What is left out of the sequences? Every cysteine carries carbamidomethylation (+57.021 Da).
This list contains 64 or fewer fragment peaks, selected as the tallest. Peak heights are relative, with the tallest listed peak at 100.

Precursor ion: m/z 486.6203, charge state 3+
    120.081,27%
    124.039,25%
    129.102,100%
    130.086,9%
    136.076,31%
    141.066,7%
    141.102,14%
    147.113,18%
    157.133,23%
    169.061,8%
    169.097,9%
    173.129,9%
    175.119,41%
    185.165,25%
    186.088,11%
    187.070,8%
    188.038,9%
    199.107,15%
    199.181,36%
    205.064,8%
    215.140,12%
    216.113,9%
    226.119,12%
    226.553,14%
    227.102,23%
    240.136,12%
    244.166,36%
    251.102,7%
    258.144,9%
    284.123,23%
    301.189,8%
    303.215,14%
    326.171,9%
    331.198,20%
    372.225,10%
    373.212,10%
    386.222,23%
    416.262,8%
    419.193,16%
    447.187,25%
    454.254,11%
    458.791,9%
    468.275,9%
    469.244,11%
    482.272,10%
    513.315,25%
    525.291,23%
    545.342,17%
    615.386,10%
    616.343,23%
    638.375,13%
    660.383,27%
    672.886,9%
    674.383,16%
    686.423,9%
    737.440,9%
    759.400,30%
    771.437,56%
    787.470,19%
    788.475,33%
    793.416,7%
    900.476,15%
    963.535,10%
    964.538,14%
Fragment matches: y(1) at 175.119, y(3) at 416.262, y(4) at 513.315, y(5) at 660.383, y(6) at 788.475, y(7)(2+) at 458.791, y(10)(2+) at 616.343, y(11)(2+) at 672.886, a(2) at 199.181, immonium F at 120.081
Peptide matches:
1. LIDAEKKFPQLR 99%
Modifications: none
Intensity explained: 21%
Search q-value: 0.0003
Source protein: ABC-type sugar transport system, periplasmic component (Ferpe_0448, H9UAP5)
Protein's organism: Fervidobacterium pennivorans
Precursor neutral mass: 1456.839 Da

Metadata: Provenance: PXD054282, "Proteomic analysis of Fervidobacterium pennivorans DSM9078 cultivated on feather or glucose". The sample is from Fervidobacterium pennivorans DSM 9078. Sample conditions: strain: DSM 9078; genome: CP003260. Digested with trypsin. The measurements were made on Orbitrap Exploris 480.